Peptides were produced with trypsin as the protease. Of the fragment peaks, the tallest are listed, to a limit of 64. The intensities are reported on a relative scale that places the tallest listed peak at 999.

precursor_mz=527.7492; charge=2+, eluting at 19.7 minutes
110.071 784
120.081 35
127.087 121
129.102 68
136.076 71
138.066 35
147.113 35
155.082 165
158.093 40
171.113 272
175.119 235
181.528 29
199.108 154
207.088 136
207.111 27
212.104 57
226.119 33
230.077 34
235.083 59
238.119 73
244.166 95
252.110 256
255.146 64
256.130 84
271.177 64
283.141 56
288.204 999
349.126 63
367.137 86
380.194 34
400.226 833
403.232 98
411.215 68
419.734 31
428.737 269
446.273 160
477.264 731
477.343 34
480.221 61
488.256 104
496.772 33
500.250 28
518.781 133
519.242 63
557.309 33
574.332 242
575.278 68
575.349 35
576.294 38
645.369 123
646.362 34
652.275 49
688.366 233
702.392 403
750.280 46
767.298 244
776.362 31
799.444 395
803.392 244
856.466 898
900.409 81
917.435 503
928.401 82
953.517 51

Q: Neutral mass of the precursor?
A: By the relation M = (m/z − 1.00728) × 2, M is 1053.484 Da.

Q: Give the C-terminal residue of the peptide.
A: Arginine, symbol R.

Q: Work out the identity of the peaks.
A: 110.071 imm(H), 158.093 y1-NH3+, 171.113 int. LG, 175.119 y1+, 230.077 int. ND, 235.083 b2-NH3+, 252.110 b2+, 271.177 y2-NH3+, 288.204 y2+, 349.126 b3-H2O+, 367.137 b3+, 403.232 y3+, 480.221 b4+, 500.250 y4-H2O+, 519.242 precursor-NH3++, 575.278 y5+, 652.275 b6+, 688.366 y6+, 767.298 b7+, 803.392 y7+, 900.409 y8-NH3+, 917.435 y8+

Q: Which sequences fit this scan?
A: HNDLGDDIR
Posterior probability: 0.99

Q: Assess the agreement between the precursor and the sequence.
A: The deviation from the calculated m/z of 527.7492 is -0.1 ppm.

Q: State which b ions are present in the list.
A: b2, b3, b4, b6 and b7.